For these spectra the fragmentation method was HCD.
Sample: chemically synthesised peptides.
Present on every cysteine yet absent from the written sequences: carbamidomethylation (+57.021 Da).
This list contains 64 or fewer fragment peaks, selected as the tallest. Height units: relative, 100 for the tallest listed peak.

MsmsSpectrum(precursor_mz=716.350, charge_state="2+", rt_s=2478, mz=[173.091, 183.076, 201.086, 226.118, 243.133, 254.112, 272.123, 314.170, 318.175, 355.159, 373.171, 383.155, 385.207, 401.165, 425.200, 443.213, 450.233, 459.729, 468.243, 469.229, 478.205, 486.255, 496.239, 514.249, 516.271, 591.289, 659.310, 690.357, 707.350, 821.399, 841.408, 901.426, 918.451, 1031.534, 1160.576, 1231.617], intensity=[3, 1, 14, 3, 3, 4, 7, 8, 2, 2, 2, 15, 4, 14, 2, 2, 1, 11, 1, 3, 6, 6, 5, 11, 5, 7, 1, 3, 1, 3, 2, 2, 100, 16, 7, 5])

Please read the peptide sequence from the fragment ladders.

From precursor m/z 716.350 and charge 2+, the neutral mass comes to 1430.685 Da.

y series read C-terminus first; origin at water plus a proton (19.018):
y? 318.175: +299.157 = maybe L/I + W; order not shown
y? 478.205: +160.030 = C(+57.02)
y? 591.289: +113.084 = L/I
y? 690.357: +99.068 = V
y? 821.399: +131.042 = M
y? 918.451: +97.052 = P
y? 1031.534: +113.083 = L/I
y? 1160.576: +129.042 = E
y? 1231.617: +71.041 = A
Beyond the last y ion, up to the whole peptide (MH+): 200.08 = maybe A + E; order not shown

Starting from a proton (1.007), the b series reads from the N-terminus:
b2 201.086: +200.079 = maybe A + E; order not shown
b3 272.123: +71.037 = A
b4 401.165: +129.042 = E
b5 514.249: +113.084 = L/I
b? 841.408: +327.159 = a gap, not read here

The steps fix {200.079}AELPMVLC{299.157}, where a mass stands for residues that they leave open. I and L are not distinguished.

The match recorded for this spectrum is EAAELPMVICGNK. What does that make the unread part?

EA accounts for the 200.079 gap (calc. 200.080).
GNK accounts for the 299.157 gap (calc. 299.159).
Whole peptide: calculated 1430.690 Da, measured 1430.685.

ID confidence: firm, 99%
Marked peaks: 173.091 is a2; 183.076 is b2-H2O; 201.086 is b2; 243.133 is internal-EL; 254.112 is b3-H2O; 272.123 is b3; 314.170 is internal-AEL; 318.175 is y3; 373.171 is a4; 383.155 is b4-H2O; 385.207 is internal-AAEL; 401.165 is b4; 459.729 is y8++; 478.205 is y4; 486.255 is a5; 496.239 is b5-H2O; 514.249 is b5; 516.271 is y9++; 591.289 is y5; 690.357 is y6; 707.350 is precursor-H2O++; 821.399 is y7; 841.408 is b8; 901.426 is y8-NH3; 918.451 is y8; 1031.534 is y9; 1160.576 is y10; 1231.617 is y11